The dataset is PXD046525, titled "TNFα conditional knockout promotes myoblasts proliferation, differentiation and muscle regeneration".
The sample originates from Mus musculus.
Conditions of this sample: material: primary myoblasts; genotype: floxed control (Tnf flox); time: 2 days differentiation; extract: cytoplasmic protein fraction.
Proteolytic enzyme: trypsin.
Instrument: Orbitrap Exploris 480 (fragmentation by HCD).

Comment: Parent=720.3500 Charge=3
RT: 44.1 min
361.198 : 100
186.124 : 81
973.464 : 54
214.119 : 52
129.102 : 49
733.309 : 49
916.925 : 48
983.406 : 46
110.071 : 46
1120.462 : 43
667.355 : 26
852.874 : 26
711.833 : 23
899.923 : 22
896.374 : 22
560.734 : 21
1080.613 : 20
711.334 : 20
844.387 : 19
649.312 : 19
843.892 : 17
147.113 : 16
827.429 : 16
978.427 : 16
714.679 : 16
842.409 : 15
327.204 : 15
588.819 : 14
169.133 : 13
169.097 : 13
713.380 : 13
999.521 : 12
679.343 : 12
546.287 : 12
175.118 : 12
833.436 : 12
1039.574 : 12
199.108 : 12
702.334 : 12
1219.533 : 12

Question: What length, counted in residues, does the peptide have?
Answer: 17 residues.

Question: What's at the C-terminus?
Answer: That is arginine (R).

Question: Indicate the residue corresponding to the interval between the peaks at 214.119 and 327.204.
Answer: The gap equals 113.085 and corresponds to leucine or isoleucine (L/I), which has a residue mass of 113.084.

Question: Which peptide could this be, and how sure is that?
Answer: NVLKEENIVHSYPC[Carbamidomethyl]DWR
How sure: 99%

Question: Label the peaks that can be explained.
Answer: y2 = 361.198, a2 = 186.124, y15²⁺ = 973.464, b2 = 214.119, y5 = 733.309, y14²⁺ = 916.925, y7 = 983.406, imm H = 110.071, y8 = 1120.462, y13²⁺ = 852.874, b15²⁺ = 899.923, y6 = 896.374, y8²⁺ = 560.734, y15³⁺ = 649.312, b7 = 827.429, prec-NH3³⁺ = 714.679, b14²⁺ = 842.409, b3 = 327.204, b10²⁺ = 588.819, b6 = 713.380, y1 = 175.118, b9 = 1039.574, y9 = 1219.533